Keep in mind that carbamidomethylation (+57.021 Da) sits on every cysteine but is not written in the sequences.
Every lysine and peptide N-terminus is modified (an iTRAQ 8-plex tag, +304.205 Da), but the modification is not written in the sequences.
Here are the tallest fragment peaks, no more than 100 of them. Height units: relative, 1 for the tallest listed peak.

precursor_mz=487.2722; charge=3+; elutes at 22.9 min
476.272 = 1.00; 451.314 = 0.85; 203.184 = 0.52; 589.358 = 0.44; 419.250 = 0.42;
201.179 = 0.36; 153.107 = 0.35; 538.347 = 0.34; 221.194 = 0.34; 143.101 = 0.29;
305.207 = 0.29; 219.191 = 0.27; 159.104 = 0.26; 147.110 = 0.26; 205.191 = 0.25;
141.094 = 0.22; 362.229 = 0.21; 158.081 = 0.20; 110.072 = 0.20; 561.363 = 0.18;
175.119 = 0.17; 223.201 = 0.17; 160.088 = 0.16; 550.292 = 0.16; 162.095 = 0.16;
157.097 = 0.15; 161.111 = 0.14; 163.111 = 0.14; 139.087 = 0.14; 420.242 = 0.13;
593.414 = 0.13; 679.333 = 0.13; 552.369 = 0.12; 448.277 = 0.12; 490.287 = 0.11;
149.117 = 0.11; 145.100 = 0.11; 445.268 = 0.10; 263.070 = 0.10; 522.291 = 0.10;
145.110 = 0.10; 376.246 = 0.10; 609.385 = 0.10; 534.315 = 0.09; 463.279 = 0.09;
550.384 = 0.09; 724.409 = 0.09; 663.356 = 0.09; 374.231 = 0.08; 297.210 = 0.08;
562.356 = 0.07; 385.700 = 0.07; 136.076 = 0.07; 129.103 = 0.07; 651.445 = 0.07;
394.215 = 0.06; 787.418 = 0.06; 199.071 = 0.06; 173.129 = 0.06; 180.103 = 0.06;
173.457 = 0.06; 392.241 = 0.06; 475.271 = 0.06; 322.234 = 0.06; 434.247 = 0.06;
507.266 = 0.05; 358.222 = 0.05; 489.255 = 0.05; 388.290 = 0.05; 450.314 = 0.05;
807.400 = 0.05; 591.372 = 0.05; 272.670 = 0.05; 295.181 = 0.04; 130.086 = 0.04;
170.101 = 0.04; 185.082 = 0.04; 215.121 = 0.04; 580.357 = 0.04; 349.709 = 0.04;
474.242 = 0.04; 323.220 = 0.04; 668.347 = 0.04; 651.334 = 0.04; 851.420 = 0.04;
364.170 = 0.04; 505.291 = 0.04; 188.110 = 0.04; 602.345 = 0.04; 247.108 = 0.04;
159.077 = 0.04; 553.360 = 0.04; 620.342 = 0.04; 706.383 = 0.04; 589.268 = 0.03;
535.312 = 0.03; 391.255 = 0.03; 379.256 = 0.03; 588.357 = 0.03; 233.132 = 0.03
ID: GNLM(ox)DASK
Confidence: confident
Not ruled out: -
Modifications: oxidation on M4 | Formula: C47[13C]14H106N16[15N]2O20S | Error: -1.0 ppm | Intensity explained: 26% | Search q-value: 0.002
Peak labels:
476.272,b2
451.314,y1
589.358,b3
538.347,y2
362.229,b1
561.363,a3
448.277,a2
609.385,y3
724.409,y4
787.418,b5-CH4SO
591.372,y3-H2O
851.420,b5

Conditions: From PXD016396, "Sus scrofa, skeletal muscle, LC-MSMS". The material is from Sus scrofa domesticus. Conditions of this sample: run type: fraction series; strain: Duroc x Landrace x Large White crossbred; material: longissimus dorsi skeletal muscle; multiplexed diets: control (1.31% lysine), lysine deficiency (0.83% lysine), lysine rescue, pooled reference; fraction: 8. The protease here was trypsin. Acquired on Orbitrap Fusion with HCD.